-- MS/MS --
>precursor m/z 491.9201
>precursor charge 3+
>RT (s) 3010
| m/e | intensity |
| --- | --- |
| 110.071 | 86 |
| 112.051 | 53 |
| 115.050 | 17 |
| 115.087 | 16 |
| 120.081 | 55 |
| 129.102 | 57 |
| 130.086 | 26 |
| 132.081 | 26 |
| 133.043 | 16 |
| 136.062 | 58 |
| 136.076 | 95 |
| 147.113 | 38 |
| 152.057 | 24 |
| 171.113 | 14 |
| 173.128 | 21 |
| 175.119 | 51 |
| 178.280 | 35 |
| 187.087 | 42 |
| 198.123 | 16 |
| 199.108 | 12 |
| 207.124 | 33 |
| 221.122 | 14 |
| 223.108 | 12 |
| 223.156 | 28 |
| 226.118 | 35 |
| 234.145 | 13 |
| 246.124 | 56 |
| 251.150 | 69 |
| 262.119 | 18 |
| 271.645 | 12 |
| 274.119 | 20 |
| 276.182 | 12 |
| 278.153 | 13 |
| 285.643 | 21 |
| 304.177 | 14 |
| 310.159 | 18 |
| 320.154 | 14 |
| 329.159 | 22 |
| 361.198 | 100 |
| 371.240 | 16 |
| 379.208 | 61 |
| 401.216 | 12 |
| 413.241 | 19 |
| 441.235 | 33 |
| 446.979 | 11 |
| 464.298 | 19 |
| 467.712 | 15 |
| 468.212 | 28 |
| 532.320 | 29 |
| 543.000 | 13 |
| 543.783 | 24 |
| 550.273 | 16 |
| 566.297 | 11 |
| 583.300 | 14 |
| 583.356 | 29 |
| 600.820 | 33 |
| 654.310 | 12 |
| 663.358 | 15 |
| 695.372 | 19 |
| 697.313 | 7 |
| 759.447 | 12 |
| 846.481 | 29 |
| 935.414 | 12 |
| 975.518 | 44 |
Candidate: SWPQESNLTQKR
Estimated confidence: 99%
PTMs: none
Matched intensity: 16%
Backbone bonds with an ion: 6 of 11
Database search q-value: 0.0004
Taxon: Mus musculus
Residues whose order the peaks leave open: S1-W2, P3-Q4, N7-L8, T9-K11
Fragment assignments: {"175.119": "y1", "246.124": "a2", "274.119": "b2", "532.320": "y4", "543.783": "y9-NH3^2", "600.820": "y10^2", "759.447": "y6", "846.481": "y7", "975.518": "y8"}

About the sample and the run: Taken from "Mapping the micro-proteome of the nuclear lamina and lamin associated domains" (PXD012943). The sample was taken from Mus musculus. The enzyme used for digestion was trypsin. The peptide ions were fragmented by HCD; the mass spectrometer was LTQ Orbitrap.